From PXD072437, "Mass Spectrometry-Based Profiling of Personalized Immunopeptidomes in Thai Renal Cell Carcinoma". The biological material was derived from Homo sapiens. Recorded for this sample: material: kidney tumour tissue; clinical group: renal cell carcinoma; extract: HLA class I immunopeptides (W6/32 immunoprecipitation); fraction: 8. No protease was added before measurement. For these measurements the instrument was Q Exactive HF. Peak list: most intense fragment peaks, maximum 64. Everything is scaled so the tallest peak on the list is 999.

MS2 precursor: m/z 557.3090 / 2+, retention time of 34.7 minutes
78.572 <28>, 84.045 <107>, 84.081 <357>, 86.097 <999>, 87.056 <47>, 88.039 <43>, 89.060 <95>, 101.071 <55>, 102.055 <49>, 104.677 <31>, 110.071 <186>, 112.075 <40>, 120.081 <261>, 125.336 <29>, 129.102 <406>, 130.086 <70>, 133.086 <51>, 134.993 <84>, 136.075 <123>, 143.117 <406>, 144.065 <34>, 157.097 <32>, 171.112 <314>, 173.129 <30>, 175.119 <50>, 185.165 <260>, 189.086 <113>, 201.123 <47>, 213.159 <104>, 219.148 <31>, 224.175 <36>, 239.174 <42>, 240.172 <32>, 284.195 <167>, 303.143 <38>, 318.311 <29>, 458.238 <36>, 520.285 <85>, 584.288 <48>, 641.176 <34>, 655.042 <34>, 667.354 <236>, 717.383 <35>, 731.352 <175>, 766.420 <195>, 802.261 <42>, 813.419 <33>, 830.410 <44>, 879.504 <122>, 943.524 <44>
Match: AVLVFVM[Oxidation]YR
Match probability: 0.98
PTMs: oxidation on M7
Elemental formula: C53H84N12O12S
Theoretical neutral mass: 1112.6052 Da
Error: -1.6 ppm
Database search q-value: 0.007
Annotated peaks: 86.097 [L/I immonium], 120.081 [F immonium], 136.075 [Y immonium], 143.117 [a2+], 171.112 [b2+], 175.119 [y1+], 185.165 [internal VL-CO], 213.159 [internal VL], 284.195 [b3+], 520.285 [y4-CH4SO+], 584.288 [y4+], 667.354 [y5-CH4SO+], 731.352 [y5+], 766.420 [y6-CH4SO+], 830.410 [y6+], 879.504 [y7-CH4SO+], 943.524 [y7+]